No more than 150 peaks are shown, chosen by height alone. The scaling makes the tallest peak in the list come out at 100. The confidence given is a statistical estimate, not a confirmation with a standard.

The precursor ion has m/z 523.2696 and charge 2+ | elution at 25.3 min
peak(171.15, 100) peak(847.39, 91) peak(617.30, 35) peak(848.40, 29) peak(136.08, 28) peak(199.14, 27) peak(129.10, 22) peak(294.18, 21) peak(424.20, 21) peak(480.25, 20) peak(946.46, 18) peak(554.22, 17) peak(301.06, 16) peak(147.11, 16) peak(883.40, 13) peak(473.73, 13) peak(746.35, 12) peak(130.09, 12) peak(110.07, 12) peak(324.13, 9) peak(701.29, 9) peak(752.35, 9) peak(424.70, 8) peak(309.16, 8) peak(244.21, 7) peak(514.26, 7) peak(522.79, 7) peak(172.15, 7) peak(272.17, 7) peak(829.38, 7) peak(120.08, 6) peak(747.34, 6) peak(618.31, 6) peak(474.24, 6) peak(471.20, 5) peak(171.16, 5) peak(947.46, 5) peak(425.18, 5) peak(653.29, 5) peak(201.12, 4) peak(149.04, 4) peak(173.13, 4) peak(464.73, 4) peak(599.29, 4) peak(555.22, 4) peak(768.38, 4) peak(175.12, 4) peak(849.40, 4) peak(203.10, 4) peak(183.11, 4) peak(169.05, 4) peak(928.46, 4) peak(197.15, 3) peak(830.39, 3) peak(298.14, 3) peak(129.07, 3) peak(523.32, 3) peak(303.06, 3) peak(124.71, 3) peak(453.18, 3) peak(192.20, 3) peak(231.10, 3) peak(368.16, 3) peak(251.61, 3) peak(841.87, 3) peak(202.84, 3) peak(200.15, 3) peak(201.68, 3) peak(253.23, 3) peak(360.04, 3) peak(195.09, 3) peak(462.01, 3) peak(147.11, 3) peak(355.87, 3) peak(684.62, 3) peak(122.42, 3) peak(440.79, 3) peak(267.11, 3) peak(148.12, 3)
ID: VVTEHGEFK
Conf.: 99%
Alternative assignments: n/a
Modifications: none; Calculated mass: 1044.5240 Da; Precursor mass error: +0.6 ppm; Matched intensity: 75%; Bond coverage: 7 of 8; Protein: Aminopeptidase (EHI_008380, C4M0L4); Residues: 167-175; Organism: Entamoeba histolytica; Measured neutral mass: 1044.525 Da
Ions assigned: y1 +K 147.11 | y2 +F 294.18 | y4 +GE 480.25 | y5 +H 617.30 | y5²⁺ 309.16 | y6 +E 746.35 | y7 +T 847.39 | y7²⁺ 424.20 | y8 +V 946.46 | y8²⁺ 473.73 | b2 +VV 199.14 | b7 752.35 | y1-H2O 129.10 | y1-NH3 130.09 | y5-H2O 599.29 | y7-H2O 829.38 | y8-H2O 928.46 | y8-H2O²⁺ 464.73 | a2 171.15 | prec-H2O²⁺ 514.26 | int(VT-CO) 173.13 | int(VT-H2O) 183.11 | int(HG) 195.09 | int(VT) 201.12 | int(TE-CO) 203.10 | int(TE) 231.10 | int(EHG) 324.13 | int(TEH) 368.16 | int(TEHG) 425.18 | int(EHGE) 453.18 | int(HGEF) 471.20 | immonium H 110.07 | immonium F 120.08 | a2 iso1 172.15 | b2 iso1 200.15 | y7²⁺ iso1 424.70 | y8²⁺ iso1 474.24 | y5 iso1 618.31 | y6 iso1 747.34 | y7-H2O iso1 830.39 | y7 iso1 848.40 | y7 iso2 849.40 | y8 iso1 947.46

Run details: The sample derives from Entamoeba histolytica HM-1:IMSS. Recorded for this sample: strain: HM-1:IMSS; material: trophozoites; genotype: HA-EhRacM overexpression; treatment: DSP crosslinking; medium: BIS medium; extract: anti-HA co-immunoprecipitation eluate. Protein cleavage by trypsin. For these measurements the instrument was Orbitrap Fusion Lumos.